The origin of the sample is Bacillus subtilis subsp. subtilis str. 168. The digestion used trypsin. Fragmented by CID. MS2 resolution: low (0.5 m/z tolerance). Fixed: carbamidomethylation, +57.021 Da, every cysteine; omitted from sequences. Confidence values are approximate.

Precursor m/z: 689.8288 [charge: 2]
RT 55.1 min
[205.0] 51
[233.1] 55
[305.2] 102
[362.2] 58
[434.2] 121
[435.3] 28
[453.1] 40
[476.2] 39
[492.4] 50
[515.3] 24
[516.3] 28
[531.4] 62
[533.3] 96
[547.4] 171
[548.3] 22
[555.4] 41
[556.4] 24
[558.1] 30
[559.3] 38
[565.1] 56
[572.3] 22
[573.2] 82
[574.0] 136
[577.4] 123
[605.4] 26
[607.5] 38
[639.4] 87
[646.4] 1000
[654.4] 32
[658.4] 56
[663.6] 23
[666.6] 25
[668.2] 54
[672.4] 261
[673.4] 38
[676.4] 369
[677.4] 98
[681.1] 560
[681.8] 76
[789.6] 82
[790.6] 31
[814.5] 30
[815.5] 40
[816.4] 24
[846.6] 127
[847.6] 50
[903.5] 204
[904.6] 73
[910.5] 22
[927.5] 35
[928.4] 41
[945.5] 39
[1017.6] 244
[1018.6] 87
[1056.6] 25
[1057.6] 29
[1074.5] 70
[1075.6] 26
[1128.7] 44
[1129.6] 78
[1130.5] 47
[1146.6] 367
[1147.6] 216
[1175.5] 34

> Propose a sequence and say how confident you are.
{"TMENGGIELETGK": "99%"}

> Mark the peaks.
{"precursor-H2O²⁺": 681.1, "y_6": 676.4, "y_11": 1146.6, "y_10": 1017.6, "y_11 isotope": 1147.6, "y_9": 903.5, "y_5": 547.4, "y_11²⁺": 574.0, "y_8": 846.6, "y_4": 434.2, "y_3": 305.2, "y_6 isotope": 677.4, "b_5": 533.3, "y_10 isotope": 1018.6, "y_12²⁺": 639.4, "y_7": 789.6, "b_6-NH3": 573.2, "y_11-NH3": 1129.6, "y_9 isotope": 904.6, "b_10": 1074.5, "b_3": 362.2, "y_6-H2O": 658.4, "b_2": 233.1, "y_8 isotope": 847.6, "y_11-NH3 isotope": 1130.5, "b_9-NH3": 928.4, "b_4": 476.2, "b_9": 945.5, "b_9-H2O": 927.5, "b_11": 1175.5, "y_7 isotope": 790.6, "b_8-H2O": 814.5, "b_5-NH3": 516.3, "y_4 isotope": 435.3, "b_10 isotope": 1075.6, "b_10-H2O": 1056.6, "b_5-H2O": 515.3, "b_6-H2O": 572.3, "y_5 isotope": 548.3}

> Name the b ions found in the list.
b2, b3, b4, b5, b9, b10 and b11.

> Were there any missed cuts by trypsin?
Zero.

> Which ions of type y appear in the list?
y3, y4, y5, y6, y7, y8, y9, y10, y11 and y12.

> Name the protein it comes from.
Pyruvate kinase (pyk, P80885), residues 76 to 88.